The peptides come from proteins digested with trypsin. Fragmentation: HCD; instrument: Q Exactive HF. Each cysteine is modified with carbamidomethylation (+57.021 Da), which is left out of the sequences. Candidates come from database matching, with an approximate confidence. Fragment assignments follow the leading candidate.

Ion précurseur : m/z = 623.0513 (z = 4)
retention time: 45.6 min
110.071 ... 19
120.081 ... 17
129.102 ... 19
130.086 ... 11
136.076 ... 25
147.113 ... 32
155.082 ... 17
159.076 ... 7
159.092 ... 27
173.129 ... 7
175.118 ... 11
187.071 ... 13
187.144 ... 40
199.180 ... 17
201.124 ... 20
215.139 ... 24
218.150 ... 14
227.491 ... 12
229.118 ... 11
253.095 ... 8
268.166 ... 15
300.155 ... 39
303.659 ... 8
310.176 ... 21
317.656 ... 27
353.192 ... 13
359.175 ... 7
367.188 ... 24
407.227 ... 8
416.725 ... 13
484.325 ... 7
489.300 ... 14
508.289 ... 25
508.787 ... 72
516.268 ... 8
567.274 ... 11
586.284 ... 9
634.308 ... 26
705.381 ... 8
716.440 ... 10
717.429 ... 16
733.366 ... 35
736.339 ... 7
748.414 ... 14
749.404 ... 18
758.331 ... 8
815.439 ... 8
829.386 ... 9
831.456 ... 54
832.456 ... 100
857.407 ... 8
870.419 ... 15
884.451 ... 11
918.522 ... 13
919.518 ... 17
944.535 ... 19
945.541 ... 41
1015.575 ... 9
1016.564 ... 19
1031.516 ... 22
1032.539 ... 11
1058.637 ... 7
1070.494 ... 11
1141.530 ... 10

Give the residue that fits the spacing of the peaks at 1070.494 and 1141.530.
It works out to 71.036, which fits alanine (A) (residue mass 71.037).

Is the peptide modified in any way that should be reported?
Modifications to report: none.

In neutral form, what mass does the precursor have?
2488.176 Da, obtained as 4 × (m/z − 1.00728).

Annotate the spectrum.
b7+ = 832.456, b6+ = 733.366, y1+ = 147.113, b5++ = 317.656, imm W = 159.092, b5+ = 634.308, imm Y = 136.076, b6++ = 367.188, y2+ = 310.176, imm H = 110.071, y1-H2O+ = 129.102, imm F = 120.081, y6+ = 870.419, b7++ = 416.725, b9++ = 567.274, y1-NH3+ = 130.086, y8+ = 1070.494, y9+ = 1141.530, y4+ = 586.284, a6+ = 705.381, b2+ = 253.095, y12++ = 736.339

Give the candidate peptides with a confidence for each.
1) DHRPQVVWDSQAAEHFFEYK | 0.90

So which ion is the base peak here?
m/z 832.456: b7+, the first 7 residues (DHRPQVV), charge 1+.

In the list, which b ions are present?
b2, b5, b6, b7 and b9.

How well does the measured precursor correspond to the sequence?
That is an error of +8.1 ppm, since the calculated m/z is 623.0463.

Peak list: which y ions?
y1, y2, y4, y6, y8, y9 and y12.